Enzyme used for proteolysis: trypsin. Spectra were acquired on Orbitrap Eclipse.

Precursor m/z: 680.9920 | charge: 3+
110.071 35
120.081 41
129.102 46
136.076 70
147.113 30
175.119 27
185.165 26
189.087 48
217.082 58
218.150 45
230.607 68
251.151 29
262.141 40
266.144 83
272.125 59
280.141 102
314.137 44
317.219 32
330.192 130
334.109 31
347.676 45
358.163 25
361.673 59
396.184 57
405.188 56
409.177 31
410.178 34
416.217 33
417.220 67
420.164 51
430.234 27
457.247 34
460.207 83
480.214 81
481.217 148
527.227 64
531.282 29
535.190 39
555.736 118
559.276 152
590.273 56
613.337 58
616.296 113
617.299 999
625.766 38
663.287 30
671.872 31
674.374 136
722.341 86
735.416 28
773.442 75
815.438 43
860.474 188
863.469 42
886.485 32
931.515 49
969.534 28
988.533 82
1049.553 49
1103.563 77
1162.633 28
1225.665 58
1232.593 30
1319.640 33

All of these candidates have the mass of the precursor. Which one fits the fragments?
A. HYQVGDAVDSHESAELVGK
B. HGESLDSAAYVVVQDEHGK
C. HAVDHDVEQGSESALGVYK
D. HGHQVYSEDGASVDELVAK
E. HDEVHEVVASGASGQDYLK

D, peptide HGHQVYSEDGASVDELVAK. For the b and y ions, the match counts are 1 for A, 1 for B, 1 for C, 20 for D and 2 for E.

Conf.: confident, 99%
Labelled peaks:
  110.07 H immonium
  129.10 y1-H2O
  136.08 Y immonium
  147.11 y1
  218.15 y2
  230.61 b4++
  280.14 b5++
  314.14 b3-H2O
  317.22 y3
  358.16 internal DEL
  361.67 b6++
  396.18 b7-H2O++
  405.19 b7++
  460.21 b4
  527.23 b9++
  531.28 a5
  555.74 b10++
  559.28 b5
  616.30 y17+++
  625.77 b12-H2O++
  674.37 y6
  722.34 b6
  773.44 y7
  860.47 y8
  931.52 y9
  988.53 y10
  1103.56 y11
  1232.59 y12
  1319.64 y13